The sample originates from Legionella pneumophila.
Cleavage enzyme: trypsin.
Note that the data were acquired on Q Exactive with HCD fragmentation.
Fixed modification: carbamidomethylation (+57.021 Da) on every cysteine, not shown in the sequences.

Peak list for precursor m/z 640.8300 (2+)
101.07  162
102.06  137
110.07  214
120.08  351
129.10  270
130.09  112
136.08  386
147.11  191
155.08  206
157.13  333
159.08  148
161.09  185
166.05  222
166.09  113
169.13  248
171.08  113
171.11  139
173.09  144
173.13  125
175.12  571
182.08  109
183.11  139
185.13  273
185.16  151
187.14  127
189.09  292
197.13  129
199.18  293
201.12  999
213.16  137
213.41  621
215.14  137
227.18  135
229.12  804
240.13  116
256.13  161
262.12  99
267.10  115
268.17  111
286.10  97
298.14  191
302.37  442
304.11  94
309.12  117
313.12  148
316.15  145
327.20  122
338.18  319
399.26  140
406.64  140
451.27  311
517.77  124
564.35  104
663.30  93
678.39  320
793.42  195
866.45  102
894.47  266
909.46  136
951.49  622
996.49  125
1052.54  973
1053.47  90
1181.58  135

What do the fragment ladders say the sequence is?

Converting the precursor at m/z 640.8300 (2+) to neutral mass gives 1279.645 Da.

The y-ion series, read from the C-terminus, with a start of 19.018 (water plus a proton):
y1 175.12: +156.10 = R
y2 338.18: +163.06 = Y
y3 451.27: +113.09 = L/I
y4 564.35: +113.08 = L/I
y5 678.39: +114.04 = N
y6 793.42: +115.03 = D
y7 894.47: +101.05 = T
y8 951.49: +57.02 = G
y9 1052.54: +101.05 = T
y10 1181.58: +129.04 = E
Remainder from the last y ion to MH+: 99.07 = V

Spectrum assigned to VETGTDNLLYR (calc. 1279.641 Da). The mass differences alone cannot distinguish L from I.

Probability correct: 99%
Fragment assignments:
m/z 201.12: a2
m/z 1052.54: y9
m/z 229.12: b2
m/z 951.49: y8
m/z 175.12: y1
m/z 136.08: Imm-Y
m/z 678.39: y5
m/z 338.18: y2
m/z 451.27: y3
m/z 199.18: internal LL-CO
m/z 894.47: y7
m/z 793.42: y6
m/z 159.08: internal TG
m/z 102.06: Imm-E
m/z 227.18: internal LL
m/z 1181.58: y10
m/z 517.77: y9-H2O(2+)
m/z 564.35: y4